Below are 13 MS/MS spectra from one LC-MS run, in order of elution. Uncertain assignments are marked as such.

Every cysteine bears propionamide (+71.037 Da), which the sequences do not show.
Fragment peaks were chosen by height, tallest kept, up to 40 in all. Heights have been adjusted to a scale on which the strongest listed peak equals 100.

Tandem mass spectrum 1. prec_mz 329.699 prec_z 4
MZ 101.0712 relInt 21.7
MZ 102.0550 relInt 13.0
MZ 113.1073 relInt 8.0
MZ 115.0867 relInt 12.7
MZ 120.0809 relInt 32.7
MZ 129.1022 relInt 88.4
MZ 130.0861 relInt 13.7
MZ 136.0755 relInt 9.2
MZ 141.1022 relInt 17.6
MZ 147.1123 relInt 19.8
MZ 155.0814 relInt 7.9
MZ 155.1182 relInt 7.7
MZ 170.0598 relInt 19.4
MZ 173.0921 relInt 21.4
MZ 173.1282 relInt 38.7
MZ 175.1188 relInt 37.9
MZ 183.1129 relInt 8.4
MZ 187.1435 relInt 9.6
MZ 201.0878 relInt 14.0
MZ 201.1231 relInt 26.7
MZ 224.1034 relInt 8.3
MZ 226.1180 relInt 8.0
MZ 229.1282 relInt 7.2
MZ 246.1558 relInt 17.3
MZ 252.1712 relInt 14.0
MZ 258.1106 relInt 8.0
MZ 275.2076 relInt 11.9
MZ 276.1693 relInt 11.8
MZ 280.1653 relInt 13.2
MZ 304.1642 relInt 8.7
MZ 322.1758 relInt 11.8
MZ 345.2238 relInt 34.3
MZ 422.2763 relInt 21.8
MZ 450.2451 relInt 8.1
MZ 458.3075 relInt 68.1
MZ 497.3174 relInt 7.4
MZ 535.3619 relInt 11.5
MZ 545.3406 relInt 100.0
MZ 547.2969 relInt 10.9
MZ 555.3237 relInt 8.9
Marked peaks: y1 at 147.1123, y2 at 275.2076, y3 at 422.2763, y4 at 535.3619, y1-18 at 129.1022, y1-17 at 130.0861, imm(Q) at 101.0712, imm(E) at 102.0550, imm(F) at 120.0809
Putative peptide: NLKPQAEIFKK
Certainty: fairly high
Elemental formula: C61H102N16O16 | Intensity explained: 29% | Source protein: Saposin B-type domain-containing protein (PANT1444_LOCUS15511, A0A7S0F1M7) | Position in protein: 44-54 | Precursor neutral mass: 1314.767 Da

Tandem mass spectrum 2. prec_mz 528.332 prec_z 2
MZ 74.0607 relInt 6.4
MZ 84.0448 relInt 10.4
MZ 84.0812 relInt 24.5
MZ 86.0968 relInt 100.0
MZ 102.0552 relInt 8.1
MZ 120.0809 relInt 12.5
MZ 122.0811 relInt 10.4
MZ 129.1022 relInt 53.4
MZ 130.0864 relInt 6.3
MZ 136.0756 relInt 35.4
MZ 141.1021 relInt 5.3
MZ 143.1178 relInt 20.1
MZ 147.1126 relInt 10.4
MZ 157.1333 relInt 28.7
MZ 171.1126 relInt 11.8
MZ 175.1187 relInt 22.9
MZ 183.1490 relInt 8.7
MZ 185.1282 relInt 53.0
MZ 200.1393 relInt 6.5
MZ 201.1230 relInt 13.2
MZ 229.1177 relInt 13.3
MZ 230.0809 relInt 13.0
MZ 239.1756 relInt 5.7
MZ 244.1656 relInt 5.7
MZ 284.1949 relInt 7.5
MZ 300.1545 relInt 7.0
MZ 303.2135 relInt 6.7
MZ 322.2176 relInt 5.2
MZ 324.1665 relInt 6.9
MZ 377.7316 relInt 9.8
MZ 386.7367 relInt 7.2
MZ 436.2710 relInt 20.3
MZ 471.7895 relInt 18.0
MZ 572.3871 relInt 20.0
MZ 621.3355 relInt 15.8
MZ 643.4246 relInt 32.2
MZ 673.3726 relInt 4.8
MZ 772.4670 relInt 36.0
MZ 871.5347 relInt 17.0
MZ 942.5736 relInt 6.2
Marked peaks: y1 at 147.1126, y5^2 at 244.1656, y6 at 643.4246, y6^2 at 322.2176, y7 at 772.4670, y7^2 at 386.7367, y9 at 942.5736, y9^2 at 471.7895, b2 at 171.1126, b3 at 284.1949, y1-18 at 129.1022, y1-17 at 130.0864, y7-18^2 at 377.7316, a2 at 143.1178, internal-GLE at 300.1545, imm(E-18) at 84.0448, imm(K-17) at 84.0812, imm(L/I) at 86.0968, imm(E) at 102.0552
Putative peptide: LGLERAVIGK
Certainty: fairly high
Elemental formula: C47H86N14O13 | Intensity explained: 54% | Source protein: Uncharacterized protein (PANT1444_LOCUS8247, A0A7S0EGV3) | Position in protein: 9-18 | Precursor neutral mass: 1054.649 Da

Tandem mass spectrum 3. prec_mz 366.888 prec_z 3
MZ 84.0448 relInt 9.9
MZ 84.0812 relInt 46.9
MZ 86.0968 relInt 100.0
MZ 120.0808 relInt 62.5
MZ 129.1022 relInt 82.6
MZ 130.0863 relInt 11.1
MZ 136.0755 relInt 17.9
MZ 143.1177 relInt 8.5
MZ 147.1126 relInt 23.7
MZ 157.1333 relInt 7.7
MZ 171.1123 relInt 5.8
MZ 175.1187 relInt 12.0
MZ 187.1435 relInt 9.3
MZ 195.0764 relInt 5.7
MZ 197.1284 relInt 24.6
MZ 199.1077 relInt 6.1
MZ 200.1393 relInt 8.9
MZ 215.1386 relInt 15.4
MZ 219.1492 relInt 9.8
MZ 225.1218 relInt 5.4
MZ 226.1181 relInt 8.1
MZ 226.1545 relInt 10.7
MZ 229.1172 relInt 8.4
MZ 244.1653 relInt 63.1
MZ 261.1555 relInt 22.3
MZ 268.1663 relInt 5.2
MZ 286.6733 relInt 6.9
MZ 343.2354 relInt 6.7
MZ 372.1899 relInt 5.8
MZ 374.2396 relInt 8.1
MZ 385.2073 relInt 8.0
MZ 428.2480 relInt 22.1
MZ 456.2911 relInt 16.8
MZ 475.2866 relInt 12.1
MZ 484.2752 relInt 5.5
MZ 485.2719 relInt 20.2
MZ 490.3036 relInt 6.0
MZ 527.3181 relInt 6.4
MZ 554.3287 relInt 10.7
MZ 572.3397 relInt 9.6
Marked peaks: y1 at 147.1126, y2 at 261.1555, y3 at 374.2396, y4 at 475.2866, y5 at 572.3397, y5^2 at 286.6733, b2 at 200.1393, b4 at 428.2480, b5 at 527.3181, y1-18 at 129.1022, y1-17 at 130.0863, y5-18 at 554.3287, y7-17^2 at 385.2073, imm(K-17) at 84.0812, imm(L/I) at 86.0968
Putative peptide: AKLDVPTINK
Certainty: fairly high
Elemental formula: C49H87N13O15 | Intensity explained: 52% | Precursor neutral mass: 1097.642 Da

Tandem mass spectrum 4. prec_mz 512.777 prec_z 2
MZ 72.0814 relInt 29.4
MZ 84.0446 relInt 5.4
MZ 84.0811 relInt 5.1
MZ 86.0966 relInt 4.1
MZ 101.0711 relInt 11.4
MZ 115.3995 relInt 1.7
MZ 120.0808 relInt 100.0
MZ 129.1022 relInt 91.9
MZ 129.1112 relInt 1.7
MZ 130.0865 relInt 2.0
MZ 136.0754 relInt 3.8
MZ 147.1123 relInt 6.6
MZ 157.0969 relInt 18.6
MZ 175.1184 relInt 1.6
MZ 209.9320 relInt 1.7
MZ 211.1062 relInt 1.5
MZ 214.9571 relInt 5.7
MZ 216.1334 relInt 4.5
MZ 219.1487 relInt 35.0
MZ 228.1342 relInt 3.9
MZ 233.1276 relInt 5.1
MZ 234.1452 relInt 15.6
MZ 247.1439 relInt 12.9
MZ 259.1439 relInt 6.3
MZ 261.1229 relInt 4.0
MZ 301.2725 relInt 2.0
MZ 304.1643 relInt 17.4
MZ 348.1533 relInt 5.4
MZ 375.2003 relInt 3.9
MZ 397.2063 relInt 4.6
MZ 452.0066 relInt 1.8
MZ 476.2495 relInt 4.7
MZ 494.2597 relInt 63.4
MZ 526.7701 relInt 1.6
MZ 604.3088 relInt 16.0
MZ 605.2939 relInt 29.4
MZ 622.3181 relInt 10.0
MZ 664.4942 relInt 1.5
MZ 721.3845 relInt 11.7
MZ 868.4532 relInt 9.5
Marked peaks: y1 at 147.1123, y2 at 234.1452, y3 at 397.2063, y4 at 494.2597, y5 at 622.3181, y6 at 721.3845, y7 at 868.4532, b2 at 157.0969, b3 at 304.1643, y1-17 at 130.0865, y2-18 at 216.1334, y4-18 at 476.2495, y5-18 at 604.3088, y5-17 at 605.2939, a2 at 129.1022, internal-VF-28 at 219.1487, internal-VQ at 228.1342, internal-PY-28 at 233.1276, internal-VF at 247.1439, internal-PY at 261.1229, internal-PYS at 348.1533, internal-FVQ at 375.2003, imm(V) at 72.0814, imm(Q-17) at 84.0446, imm(K-17) at 84.0811, imm(Q) at 101.0711, imm(F) at 120.0808, imm(Y) at 136.0754
Putative peptide: GVFVQPYSK
Certainty: high
Elemental formula: C49H73N11O13 | Intensity explained: 94% | Precursor neutral mass: 1023.539 Da

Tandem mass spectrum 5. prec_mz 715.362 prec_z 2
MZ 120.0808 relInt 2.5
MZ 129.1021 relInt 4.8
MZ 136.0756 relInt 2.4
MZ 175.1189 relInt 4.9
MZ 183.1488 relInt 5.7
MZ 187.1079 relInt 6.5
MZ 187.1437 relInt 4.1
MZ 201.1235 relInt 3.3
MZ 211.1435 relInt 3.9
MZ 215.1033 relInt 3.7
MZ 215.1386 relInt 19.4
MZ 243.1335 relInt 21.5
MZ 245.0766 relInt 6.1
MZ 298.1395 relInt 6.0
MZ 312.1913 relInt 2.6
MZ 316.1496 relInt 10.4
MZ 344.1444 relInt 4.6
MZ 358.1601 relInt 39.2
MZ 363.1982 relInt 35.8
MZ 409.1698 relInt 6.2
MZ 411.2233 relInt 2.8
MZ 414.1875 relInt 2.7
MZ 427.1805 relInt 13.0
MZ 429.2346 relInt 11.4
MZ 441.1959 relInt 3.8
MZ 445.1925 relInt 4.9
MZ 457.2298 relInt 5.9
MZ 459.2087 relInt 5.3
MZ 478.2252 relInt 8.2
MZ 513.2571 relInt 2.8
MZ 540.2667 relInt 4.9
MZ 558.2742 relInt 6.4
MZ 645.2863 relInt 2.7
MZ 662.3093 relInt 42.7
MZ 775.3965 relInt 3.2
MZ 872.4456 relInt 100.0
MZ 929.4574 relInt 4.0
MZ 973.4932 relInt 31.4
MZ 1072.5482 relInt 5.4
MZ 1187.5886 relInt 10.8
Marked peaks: no ion series assigned
Putative peptide: no confident match
Precursor neutral mass: 1428.709 Da

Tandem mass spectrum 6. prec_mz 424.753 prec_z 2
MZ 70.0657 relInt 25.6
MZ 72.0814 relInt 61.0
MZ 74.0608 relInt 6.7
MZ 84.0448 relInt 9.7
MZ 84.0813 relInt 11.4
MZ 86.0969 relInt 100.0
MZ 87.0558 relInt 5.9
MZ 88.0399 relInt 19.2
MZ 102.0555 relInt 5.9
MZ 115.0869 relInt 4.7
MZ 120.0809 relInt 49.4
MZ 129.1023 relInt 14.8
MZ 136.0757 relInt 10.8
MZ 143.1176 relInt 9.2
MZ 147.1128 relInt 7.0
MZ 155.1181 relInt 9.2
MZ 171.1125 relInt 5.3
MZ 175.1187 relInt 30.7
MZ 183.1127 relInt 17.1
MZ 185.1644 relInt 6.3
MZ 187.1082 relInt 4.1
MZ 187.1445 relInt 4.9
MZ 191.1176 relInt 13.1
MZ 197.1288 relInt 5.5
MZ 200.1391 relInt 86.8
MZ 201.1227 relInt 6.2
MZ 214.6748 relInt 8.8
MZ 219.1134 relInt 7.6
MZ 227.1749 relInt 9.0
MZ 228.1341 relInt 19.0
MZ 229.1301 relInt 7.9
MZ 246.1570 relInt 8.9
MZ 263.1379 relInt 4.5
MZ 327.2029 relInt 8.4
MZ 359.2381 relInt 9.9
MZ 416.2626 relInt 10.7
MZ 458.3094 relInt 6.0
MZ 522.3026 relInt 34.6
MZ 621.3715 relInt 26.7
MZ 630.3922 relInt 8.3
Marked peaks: y1 at 175.1187, y2 at 246.1570, y3 at 359.2381, y4 at 522.3026, y5 at 621.3715, b2 at 228.1341, b3 at 327.2029, y2-17 at 229.1301, a1 at 87.0558, a2 at 200.1391, internal-VY at 263.1379, imm(V) at 72.0814, imm(L/I) at 86.0969, imm(Y) at 136.0757
Putative peptide: NLVYLAR
Certainty: medium
Precursor neutral mass: 847.491 Da

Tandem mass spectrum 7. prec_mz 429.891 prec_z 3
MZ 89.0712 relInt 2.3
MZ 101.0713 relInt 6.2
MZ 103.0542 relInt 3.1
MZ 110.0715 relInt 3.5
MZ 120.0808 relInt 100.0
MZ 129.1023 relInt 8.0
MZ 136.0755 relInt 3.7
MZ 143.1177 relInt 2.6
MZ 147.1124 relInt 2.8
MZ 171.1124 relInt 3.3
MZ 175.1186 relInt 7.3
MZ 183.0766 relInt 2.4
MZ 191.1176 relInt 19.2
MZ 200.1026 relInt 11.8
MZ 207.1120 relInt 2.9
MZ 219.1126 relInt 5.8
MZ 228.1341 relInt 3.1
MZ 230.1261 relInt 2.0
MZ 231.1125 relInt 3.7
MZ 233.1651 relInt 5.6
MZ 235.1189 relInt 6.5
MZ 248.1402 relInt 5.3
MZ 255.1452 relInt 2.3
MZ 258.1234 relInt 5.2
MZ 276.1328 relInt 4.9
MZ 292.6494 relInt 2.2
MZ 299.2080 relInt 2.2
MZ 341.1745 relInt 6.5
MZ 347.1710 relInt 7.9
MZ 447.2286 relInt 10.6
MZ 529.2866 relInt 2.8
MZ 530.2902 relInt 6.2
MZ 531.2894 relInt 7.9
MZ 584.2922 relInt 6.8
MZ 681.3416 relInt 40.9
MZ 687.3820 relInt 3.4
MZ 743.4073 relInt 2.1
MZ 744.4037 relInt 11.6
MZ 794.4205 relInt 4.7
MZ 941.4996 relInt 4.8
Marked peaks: y1 at 175.1186, y4 at 447.2286, y5 at 584.2922, y5^2 at 292.6494, y6 at 681.3416, y6^2 at 341.1745, y7 at 794.4205, y8 at 941.4996, b2 at 219.1126, b3 at 347.1710, a2 at 191.1176, internal-AQ at 200.1026, internal-PH at 235.1189, internal-QF-28 at 248.1402, internal-QF at 276.1328, imm(Q) at 101.0713, imm(H) at 110.0715, imm(F) at 120.0808
Putative peptide: FAQFLPHSQGR
Certainty: high
Elemental formula: C59H86N18O15 | Intensity explained: 74% | Source protein: Small ribosomal subunit protein uS7 domain-containing protein (PCOR1465_LOCUS698, A0A7S1HQ48) | Position in protein: 24-34 | Precursor neutral mass: 1286.651 Da

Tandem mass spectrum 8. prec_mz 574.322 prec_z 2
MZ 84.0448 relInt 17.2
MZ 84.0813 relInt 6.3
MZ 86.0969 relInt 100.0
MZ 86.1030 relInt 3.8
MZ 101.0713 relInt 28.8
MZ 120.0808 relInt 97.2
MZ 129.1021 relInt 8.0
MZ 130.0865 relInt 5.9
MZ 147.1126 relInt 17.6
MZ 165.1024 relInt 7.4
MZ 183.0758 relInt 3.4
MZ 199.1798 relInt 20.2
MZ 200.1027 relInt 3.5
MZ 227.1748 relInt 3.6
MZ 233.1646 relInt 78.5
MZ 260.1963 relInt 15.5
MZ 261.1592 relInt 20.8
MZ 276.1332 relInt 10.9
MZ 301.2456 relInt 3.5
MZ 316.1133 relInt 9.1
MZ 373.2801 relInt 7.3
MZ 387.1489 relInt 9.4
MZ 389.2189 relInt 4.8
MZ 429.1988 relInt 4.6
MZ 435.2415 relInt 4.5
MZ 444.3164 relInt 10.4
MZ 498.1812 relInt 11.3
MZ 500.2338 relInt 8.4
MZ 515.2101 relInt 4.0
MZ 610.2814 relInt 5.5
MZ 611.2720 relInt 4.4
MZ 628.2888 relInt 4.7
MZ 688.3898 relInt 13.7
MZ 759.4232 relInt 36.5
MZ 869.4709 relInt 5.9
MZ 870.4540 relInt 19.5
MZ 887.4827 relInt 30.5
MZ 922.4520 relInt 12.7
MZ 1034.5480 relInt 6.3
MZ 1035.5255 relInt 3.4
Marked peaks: y1 at 147.1126, y2 at 260.1963, y3 at 373.2801, y4 at 444.3164, y6 at 688.3898, y7 at 759.4232, y8 at 887.4827, y9 at 1034.5480, b2 at 261.1592, b3 at 389.2189, y1-18 at 129.1021, y1-17 at 130.0865, y8-18 at 869.4709, y8-17 at 870.4540, y8-18^2 at 435.2415, a2 at 233.1646, internal-LL-28 at 199.1798, internal-QA at 200.1027, internal-LL at 227.1748, internal-FQ at 276.1332, internal-ADE at 316.1133, internal-ADEA at 387.1489, internal-DEAL at 429.1988, imm(E-18) at 84.0448, imm(K-17) at 84.0813, imm(L/I) at 86.0969, imm(Q) at 101.0713, imm(F) at 120.0808
Putative peptide: LFQADEALLK
Certainty: high
Elemental formula: C53H86N12O16 | Intensity explained: 89% | Source protein: Nucleoside diphosphate kinase (PANT1444_LOCUS17155, A0A7S0HS77) | Position in protein: 80-89 | Precursor neutral mass: 1146.629 Da

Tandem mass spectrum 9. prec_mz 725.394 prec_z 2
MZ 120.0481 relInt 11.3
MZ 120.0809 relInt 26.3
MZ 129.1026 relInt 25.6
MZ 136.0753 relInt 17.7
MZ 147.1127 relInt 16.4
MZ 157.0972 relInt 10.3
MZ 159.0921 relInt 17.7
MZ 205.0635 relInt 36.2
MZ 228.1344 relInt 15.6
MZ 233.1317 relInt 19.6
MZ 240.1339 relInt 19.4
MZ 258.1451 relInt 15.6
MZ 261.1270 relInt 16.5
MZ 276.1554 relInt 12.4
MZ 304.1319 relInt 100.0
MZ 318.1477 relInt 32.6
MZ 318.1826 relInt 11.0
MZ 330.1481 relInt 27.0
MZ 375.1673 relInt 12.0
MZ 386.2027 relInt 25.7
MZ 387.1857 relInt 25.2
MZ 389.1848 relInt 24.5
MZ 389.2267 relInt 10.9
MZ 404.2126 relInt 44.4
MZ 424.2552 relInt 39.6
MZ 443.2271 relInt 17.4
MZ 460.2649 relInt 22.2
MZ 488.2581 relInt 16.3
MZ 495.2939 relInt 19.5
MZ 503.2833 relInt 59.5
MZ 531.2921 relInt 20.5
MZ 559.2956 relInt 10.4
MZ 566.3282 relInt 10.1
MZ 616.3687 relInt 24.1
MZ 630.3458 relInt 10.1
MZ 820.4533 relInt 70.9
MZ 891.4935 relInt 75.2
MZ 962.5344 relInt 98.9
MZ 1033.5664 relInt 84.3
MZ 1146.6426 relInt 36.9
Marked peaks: y1 at 147.1127, y2 at 276.1554, y3 at 404.2126, y4 at 503.2833, y5 at 616.3687, y7 at 820.4533, y8 at 891.4935, b2 at 157.0972, b6 at 559.2956, y2-18 at 258.1451, y3-18 at 386.2027, y3-17 at 387.1857, a2 at 129.1026, a6 at 531.2921, internal-GFL at 318.1826, imm(F) at 120.0809
Putative peptide: VGMLASAGFLVQEK
Certainty: fairly high
Other contenders: VGMLSAAGFLVQEK (very low)
Two adjacent residues could be the other way round.
Elemental formula: C65H108N16O19S | Intensity explained: 40% | Source protein: Chlorophyll a-b binding protein, chloroplastic (PANT1444_LOCUS19704, A0A7S0I2C9) | Position in protein: 20-33 | Precursor neutral mass: 1448.773 Da

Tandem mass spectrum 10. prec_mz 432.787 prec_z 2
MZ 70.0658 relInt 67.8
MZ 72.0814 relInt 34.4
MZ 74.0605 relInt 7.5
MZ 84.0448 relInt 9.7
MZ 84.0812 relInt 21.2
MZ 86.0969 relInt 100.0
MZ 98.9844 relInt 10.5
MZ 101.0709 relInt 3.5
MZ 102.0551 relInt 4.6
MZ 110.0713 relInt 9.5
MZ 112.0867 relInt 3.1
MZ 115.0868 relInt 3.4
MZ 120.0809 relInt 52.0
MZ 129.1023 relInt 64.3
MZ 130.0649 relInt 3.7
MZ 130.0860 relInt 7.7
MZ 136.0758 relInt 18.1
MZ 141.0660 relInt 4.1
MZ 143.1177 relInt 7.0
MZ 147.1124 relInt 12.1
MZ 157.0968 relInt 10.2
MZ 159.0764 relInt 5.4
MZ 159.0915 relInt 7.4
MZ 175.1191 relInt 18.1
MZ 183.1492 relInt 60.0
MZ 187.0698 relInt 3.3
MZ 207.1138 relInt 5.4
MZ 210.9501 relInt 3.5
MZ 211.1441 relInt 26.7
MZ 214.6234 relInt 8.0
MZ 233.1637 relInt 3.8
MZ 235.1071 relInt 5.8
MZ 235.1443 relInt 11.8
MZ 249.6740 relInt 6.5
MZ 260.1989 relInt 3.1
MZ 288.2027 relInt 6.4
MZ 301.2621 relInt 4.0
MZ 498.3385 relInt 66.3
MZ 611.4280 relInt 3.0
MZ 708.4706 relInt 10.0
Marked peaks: y1 at 175.1191, y2 at 288.2027, y4 at 498.3385, y4^2 at 249.6740, y5 at 611.4280, y6 at 708.4706, b2 at 157.0968, a2 at 129.1023, internal-PL-28 at 183.1492, internal-PL at 211.1441, imm(P) at 70.0658, imm(V) at 72.0814, imm(L/I) at 86.0969, imm(R-17) at 112.0867
Putative peptide: GVPLPLLR
Certainty: fairly high
Elemental formula: C41H73N11O9 | Intensity explained: 67% | Source protein: Cation-transporting P-type ATPase C-terminal domain-containing protein (PANT1444_LOCUS12974, A0A7S0EUJ7) | Position in protein: 48-55 | Precursor neutral mass: 863.559 Da

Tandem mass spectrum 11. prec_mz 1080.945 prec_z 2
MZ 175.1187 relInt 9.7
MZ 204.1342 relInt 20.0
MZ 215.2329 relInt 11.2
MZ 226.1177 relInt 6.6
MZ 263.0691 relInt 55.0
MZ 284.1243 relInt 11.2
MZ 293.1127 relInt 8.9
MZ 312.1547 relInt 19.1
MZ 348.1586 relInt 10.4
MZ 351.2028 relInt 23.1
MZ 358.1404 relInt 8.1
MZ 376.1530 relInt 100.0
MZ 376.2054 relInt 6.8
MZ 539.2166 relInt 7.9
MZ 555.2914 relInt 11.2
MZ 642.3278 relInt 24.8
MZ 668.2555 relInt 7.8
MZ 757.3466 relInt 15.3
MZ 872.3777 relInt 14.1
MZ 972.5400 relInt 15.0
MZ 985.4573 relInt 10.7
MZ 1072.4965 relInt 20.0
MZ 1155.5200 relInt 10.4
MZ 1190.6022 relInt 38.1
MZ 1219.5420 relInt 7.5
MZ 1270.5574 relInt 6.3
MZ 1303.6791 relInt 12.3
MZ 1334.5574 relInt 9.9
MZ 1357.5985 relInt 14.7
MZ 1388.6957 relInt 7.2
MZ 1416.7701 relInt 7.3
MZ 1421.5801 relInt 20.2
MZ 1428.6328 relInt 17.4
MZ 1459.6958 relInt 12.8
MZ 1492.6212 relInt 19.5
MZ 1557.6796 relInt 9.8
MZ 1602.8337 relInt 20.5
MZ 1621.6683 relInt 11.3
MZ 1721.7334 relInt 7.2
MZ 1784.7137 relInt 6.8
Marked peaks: no ion series assigned
Putative peptide: unknown
Precursor neutral mass: 2159.875 Da

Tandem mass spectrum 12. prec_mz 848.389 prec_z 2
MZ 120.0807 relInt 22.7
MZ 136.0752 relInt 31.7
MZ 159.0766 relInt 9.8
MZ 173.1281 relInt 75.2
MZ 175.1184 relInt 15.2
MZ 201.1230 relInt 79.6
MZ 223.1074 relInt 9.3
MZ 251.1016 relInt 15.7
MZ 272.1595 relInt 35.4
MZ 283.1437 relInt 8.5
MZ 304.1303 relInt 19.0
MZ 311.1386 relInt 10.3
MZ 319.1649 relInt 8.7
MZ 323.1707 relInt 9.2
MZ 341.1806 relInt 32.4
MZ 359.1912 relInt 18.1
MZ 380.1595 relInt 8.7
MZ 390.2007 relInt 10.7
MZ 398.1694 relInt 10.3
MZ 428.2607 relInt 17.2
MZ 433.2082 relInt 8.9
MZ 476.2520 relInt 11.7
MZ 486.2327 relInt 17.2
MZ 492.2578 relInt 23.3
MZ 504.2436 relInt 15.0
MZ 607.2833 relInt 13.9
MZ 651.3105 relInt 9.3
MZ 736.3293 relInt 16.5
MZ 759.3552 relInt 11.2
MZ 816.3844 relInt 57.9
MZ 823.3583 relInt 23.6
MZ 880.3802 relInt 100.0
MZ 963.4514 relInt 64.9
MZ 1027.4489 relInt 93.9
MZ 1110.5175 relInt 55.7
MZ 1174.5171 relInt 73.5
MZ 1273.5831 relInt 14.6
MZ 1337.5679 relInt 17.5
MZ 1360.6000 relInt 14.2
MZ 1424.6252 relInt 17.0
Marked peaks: y1 at 175.1184, y4 at 492.2578, y5 at 607.2833, y6 at 736.3293, y7 at 823.3583, y8 at 880.3802, y9 at 1027.4489, y10 at 1174.5171, y11 at 1337.5679, b2 at 201.1230, b3 at 272.1595, b4 at 359.1912, b7 at 816.3844, y4-64 at 428.2607, y7-64 at 759.3552, y9-64 at 963.4514, y10-64 at 1110.5175, y11-64 at 1273.5831, b4-18 at 341.1806, b5-18 at 504.2436, b6-18 at 651.3105, a2 at 173.1281, internal-AS at 159.0766, internal-SY-28 at 223.1074, internal-SY at 251.1016, internal-YF-28 at 283.1437, internal-YF at 311.1386, internal-SYF-18 at 380.1595, internal-SYF at 398.1694, imm(F) at 120.0807, imm(Y) at 136.0752
Putative peptide: SLASYFFGSEDAM[Oxidation]VR
Certainty: high
Elemental formula: C75H110N18O25S | Intensity explained: 89% | Source protein: Clp protease ATP binding subunit (clpC, R9ZTU6) | Position in protein: 563-577 | Precursor neutral mass: 1694.763 Da

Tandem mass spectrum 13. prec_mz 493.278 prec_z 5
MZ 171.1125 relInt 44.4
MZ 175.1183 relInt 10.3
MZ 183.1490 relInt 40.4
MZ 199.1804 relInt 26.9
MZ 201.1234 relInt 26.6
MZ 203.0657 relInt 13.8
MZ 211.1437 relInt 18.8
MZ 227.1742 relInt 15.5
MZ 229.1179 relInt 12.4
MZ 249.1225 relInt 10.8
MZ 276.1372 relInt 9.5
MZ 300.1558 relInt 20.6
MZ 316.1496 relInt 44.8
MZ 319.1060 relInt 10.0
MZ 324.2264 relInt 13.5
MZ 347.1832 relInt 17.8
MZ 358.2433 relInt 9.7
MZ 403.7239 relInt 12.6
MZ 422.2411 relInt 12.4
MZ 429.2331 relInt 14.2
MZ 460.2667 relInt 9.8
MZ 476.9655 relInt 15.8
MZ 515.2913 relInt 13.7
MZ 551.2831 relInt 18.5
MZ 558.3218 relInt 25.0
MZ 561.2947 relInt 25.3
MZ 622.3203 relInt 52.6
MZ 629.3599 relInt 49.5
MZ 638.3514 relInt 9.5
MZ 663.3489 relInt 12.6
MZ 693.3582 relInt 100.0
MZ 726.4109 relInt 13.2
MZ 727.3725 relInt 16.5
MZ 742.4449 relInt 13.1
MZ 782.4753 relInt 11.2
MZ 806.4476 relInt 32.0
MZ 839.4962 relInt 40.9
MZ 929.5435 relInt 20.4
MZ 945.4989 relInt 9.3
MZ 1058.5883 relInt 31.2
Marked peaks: y3 at 422.2411, y4 at 551.2831, y5 at 622.3203, y6 at 693.3582, y6^2 at 347.1832, y7 at 806.4476, y7^2 at 403.7239, y8^2 at 460.2667, y10^2 at 561.2947, b2 at 171.1125, b3 at 300.1558, y3-64 at 358.2433, y5-64 at 558.3218, y6-64 at 629.3599, y7-64 at 742.4449, internal-ISD at 316.1496, internal-PIL at 324.2264, internal-LISD at 429.2331
Putative peptide: GIEFKDSKPILISDLLAAEM[Oxidation]KK
Certainty: fairly high
Elemental formula: C111H188N26O34S | Intensity explained: 57% | Source protein: Glycerol-3-phosphate dehydrogenase [NAD(+)] (PANT1444_LOCUS14174, A0A7S0EYM2) | Position in protein: 147-168 | Precursor neutral mass: 2461.354 Da

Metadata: Experimental condition: method: Q Exactive HF. The digestion used trypsin. Fragmentation was carried out by HCD.